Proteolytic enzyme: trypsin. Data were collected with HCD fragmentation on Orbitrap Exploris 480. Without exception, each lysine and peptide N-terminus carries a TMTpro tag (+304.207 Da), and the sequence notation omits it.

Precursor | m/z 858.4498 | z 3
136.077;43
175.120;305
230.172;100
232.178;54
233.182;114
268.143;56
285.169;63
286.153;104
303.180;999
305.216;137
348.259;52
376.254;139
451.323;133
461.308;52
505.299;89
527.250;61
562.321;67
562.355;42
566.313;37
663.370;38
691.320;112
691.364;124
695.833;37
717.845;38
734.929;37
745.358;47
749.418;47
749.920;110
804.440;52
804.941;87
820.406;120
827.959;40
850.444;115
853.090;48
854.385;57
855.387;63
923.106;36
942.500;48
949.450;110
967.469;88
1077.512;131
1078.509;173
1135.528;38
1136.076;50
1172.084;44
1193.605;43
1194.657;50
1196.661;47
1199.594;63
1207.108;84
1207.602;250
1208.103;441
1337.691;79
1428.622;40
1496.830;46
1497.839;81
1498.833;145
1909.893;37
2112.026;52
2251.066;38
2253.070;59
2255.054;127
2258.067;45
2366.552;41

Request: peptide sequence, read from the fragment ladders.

The 3+ precursor ion, m/z 858.4498, has neutral mass 2572.328 Da.

The y ladder begins at 19.018 (water plus a proton) and is read from the C-terminus:
y1 175.120: +156.102 = R
y2 303.180: +128.060 = Q
y? 691.320: +388.140 = residues not identified by this step
y? 854.385: +163.065 = Y
y? 967.469: +113.084 = L/I
y? 1496.830: +529.361 = possibly K(+304.21) + P (order not shown)
MH+ minus the last y ion: 1076.50 = residues not identified by this step

From a start of one proton (1.007), the b ions read from the N-terminal end:
b1 376.254: +375.247 = A with the terminal +304.21
b2 505.299: +129.045 = E
b3 562.321: +57.022 = G
b4 691.364: +129.043 = E
b5 820.406: +129.042 = E
b6 949.450: +129.044 = E
b7 1077.512: +128.062 = Q

Result: AEGEEEQ<gap 529.361>LY<gap 388.140>QR, incomplete where a mass is shown. Leu and Ile weigh the same, so both are written L.

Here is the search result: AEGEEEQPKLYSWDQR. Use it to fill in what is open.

529.361: PK(tmtpro), 529.355 by calculation
388.140: SWD, 388.138 by calculation
Total: 2572.305 Da calculated, 2572.328 Da from the precursor.

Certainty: very strong
Annotation: y2 303.180, y1 175.120, b7 13C 1078.509, y9 13C2 1498.833, b1 376.254, tag ion 305.216, b7 1077.512, b4 691.364, b5 820.406, y5 691.320, b6 949.450, y2-NH3 286.153, b2 505.299, y7 967.469, y10-NH3^2 13C 804.941, y9 13C 1497.839, b3 562.321, y2-H2O 285.169, y6 13C 855.387, y6 854.385, a1 348.259, y10-NH3^2 804.440, b14^2 1136.076, y9 1496.830, Imm-Y 136.077, a4 663.370